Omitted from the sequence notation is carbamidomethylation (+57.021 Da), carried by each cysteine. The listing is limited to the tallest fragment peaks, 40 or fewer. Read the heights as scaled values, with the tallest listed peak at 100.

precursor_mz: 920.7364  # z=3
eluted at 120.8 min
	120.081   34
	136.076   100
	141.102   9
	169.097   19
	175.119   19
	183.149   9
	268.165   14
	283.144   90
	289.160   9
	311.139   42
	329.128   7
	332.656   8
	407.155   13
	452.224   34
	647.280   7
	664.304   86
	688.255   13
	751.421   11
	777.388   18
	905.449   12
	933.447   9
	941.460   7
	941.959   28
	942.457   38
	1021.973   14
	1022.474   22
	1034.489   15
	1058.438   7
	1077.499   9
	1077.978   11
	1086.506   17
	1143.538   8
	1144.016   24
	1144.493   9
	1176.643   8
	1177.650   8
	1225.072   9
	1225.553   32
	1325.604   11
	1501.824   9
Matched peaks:
y1+ +R: 175.119
y2+ +N: 289.160
y3+ +Y: 452.224
y5+ +PD: 664.304
y5++: 332.656
y6+ +L: 777.388
y7+ +Q: 905.449
y8+ +E[+23.9581]: 1058.438
y11+ +GPI: 1325.604
y17++: 942.457
y18++ +C: 1022.474
y19++ +Q: 1086.506
y20++ +D: 1144.016
y21++ +Y: 1225.553
b2+ +YF: 311.139
b9+: 1144.493
y5-NH3+: 647.280
y17-H2O++: 933.447
y19-H2O++: 1077.499
y19-NH3++: 1077.978
a2+: 283.144
internal PA-CO: 141.102
internal PA: 169.097
internal PAV: 268.165
internal CPA: 329.128
internal YDQ: 407.155
immonium F: 120.081
immonium Y: 136.076
Candidates, best first:
1. YFYDQCPAVAGYGPIEQLPDYNR + an aluminium ion in place of three protons (+23.958 Da) (site open) - strong
Taxon: Mus musculus | Precursor neutral mass: 2759.187 Da

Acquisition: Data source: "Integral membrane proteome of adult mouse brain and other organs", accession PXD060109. Taxon: Mus musculus. Membrane preparations extracted with 100 mM Na2CO3 pH 11, pellets solubilized in ComplexioLyte91, short SDS-PAGE, in-gel tryptic digestion; nanoLC C18 reversed-phase, LTQ Orbitrap XL (also Q Exactive HF-X), label-free quantification. Sample conditions: genotype: wild type; material: heart; extract: integral membrane fraction (carbonate-extracted); time: adult. Cleaved with trypsin.